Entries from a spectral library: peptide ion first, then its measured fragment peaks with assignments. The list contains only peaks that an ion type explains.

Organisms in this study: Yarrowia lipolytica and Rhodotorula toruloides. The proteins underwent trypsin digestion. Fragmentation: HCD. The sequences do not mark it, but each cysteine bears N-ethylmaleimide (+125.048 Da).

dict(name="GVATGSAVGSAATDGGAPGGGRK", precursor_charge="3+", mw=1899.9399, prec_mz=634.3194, mass=[129.101, 145.096, 157.096, 173.091, 228.133, 286.168, 311.170, 315.166, 317.144, 329.181, 368.191, 378.709, 386.202, 455.223, 473.233, 474.278, 486.745, 522.264, 526.260, 544.271, 557.783, 558.611, 571.330, 601.299, 620.804, 625.330, 628.316, 629.809, 642.365, 679.344, 699.389, 714.862, 749.374, 756.409, 758.378, 777.883, 786.889, 828.406, 837.412, 863.926, 871.437, 872.930, 972.483, 1043.519, 1114.559, 1201.588, 1258.612, 1357.676], intensity=[45, 5, 24, 8, 15, 10, 2, 2, 3, 8, 4, 3, 2, 4, 2, 2, 3, 4, 5, 3, 4, 2, 26, 9, 3, 3, 32, 55, 3, 39, 4, 27, 3, 21, 30, 7, 100, 8, 72, 17, 9, 91, 12, 11, 5, 4, 14, 2], annotation=["a2", "internal AT-28", "b2", "internal AT", "b3", "y6^2", "b4-18", "internal GSAV", "internal ATGS", "b4", "b5-18", "y9^2", "b5", "b6-18", "b6", "y5", "y11^2", "y12^2", "b7-18", "b7", "y13^2", "y20^3", "y6", "y14^2", "y15-18^2", "b8-18", "parent-18^3", "y15^2", "y7", "y16^2", "y8", "y17^2", "y18-18^2", "y9", "y18^2", "y19-18^2", "y19^2", "y20-18^2", "y20^2", "y21-18^2", "y10", "y21^2", "y11", "y12", "y13", "y14", "y15", "y16"])
Posterior probability: 99%

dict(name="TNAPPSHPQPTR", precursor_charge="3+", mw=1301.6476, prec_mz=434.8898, mass=[110.071, 175.119, 199.072, 216.098, 368.198, 419.206, 460.243, 508.771, 544.287, 598.335, 735.393, 822.427, 919.480], intensity=[7, 5, 6, 25, 10, 8, 33, 100, 15, 39, 9, 9, 27], annotation=["H immonium", "y1", "b2-17", "b2", "y6^2", "internal PPSH", "y8^2", "y9^2", "y10^2", "y5", "y6", "y7", "y8"])
Posterior probability: 99%

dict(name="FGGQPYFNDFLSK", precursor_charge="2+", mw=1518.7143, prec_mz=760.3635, mass=[115.050, 120.080, 130.086, 136.075, 147.112, 177.102, 186.087, 205.097, 233.128, 234.145, 243.109, 261.122, 262.119, 347.230, 362.183, 390.178, 494.298, 565.781, 609.324, 620.807, 637.265, 649.807, 650.292, 678.317, 723.367, 751.853, 784.328, 870.436, 1033.505, 1112.549, 1113.525, 1130.552, 1241.574, 1315.643, 1372.645], intensity=[1, 11, 1, 1, 1, 2, 5, 15, 2, 6, 6, 2, 7, 2, 6, 19, 3, 14, 2, 3, 4, 1, 1, 1, 6, 3, 3, 10, 6, 2, 1, 100, 1, 2, 1], annotation=["internal GG", "F immonium", "y1-17", "Y immonium", "y1", "a2", "internal GQ", "b2", "internal PY-28", "y2", "internal GGQ", "internal PY", "b3", "y3", "y6^2", "b4", "y4", "y9^2", "y5", "y10-18^2", "internal PYFND", "y11-17^2", "b6", "y12-17^2", "y6", "parent-17^2", "internal PYFNDF", "y7", "y8", "y9-18", "y9-17", "y9", "y10-17", "y11", "y12"])
Posterior probability: 99%